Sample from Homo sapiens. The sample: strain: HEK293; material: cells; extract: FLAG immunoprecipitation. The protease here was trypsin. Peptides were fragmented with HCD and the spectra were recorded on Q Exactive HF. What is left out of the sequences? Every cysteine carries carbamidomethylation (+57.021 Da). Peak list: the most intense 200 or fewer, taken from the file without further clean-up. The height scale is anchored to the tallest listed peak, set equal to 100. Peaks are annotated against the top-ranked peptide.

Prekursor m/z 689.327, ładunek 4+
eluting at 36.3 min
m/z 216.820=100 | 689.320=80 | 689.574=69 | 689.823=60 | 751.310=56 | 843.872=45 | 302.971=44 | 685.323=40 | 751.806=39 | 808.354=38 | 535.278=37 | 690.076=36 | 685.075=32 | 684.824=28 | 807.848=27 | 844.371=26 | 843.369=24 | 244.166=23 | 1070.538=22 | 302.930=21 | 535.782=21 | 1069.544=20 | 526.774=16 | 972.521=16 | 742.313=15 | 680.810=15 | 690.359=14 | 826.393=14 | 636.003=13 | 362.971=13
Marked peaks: 244.166 y2; 1069.544 y10; 535.278 y10(2+); 751.310 b14(2+); 807.848 b15(2+); 843.369 b16(2+); 742.313 b14-18(2+); 684.824 prec-18(4+); 685.075 prec-17(4+); 689.320 prec(4+); 535.782 y10(2+) iso1; 685.323 prec-17(4+) iso1; 689.574 prec(4+) iso1; 689.823 prec(4+) iso2; 690.076 prec(4+) iso3; 751.806 b14(2+) iso1; 808.354 b15(2+) iso1; 843.872 b16(2+) iso1; 844.371 b16(2+) iso2; 1070.538 y10 iso1
Peptide call: QRGSETGSETHESDLAPSDKEAPTPK
Chance of being right: 60%
Other possibilities: none found